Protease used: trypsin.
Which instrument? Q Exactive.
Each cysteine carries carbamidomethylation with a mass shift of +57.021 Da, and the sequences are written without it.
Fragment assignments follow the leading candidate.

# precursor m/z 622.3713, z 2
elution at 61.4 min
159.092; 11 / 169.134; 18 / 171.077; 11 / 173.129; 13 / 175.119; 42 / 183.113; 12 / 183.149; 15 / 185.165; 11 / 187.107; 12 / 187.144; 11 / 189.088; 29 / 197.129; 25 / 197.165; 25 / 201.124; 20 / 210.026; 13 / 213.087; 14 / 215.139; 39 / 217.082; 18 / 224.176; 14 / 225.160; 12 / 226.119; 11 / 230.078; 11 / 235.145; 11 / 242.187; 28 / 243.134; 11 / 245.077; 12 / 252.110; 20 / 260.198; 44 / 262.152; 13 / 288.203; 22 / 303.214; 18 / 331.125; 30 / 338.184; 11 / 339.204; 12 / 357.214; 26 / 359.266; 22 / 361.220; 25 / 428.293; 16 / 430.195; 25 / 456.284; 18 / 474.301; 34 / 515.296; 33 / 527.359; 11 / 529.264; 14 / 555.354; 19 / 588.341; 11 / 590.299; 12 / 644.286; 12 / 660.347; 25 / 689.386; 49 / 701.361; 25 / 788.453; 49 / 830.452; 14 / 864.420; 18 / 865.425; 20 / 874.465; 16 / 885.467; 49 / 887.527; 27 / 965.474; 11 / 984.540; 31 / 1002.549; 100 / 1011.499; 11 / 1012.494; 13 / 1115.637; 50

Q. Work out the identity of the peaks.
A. 173.129 [VT-CO internal]; 183.113 [VT-H2O internal]; 201.124 [VT internal]; 224.176 [b2-H2O]; 225.160 [b2-NH3]; 230.078 [ND internal]; 242.187 [b2]; 260.198 [y2]; 331.125 [TND internal]; 339.204 [b3-H2O]; 357.214 [b3]; 359.266 [y3]; 430.195 [VTND internal]; 456.284 [b4]; 474.301 [y4]; 527.359 [a5]; 555.354 [b5]; 588.341 [y5]; 689.386 [y6]; 788.453 [y7]; 885.467 [b8]; 887.527 [y8]; 984.540 [b9]; 1002.549 [y9]; 1115.637 [y10]

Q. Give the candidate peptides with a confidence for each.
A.
  KLDVVTNDVLK (confidence 99%)

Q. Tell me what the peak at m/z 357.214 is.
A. The identity of the m/z 357.214 peak is b3: the first 3 residues (KLD), charge 1+.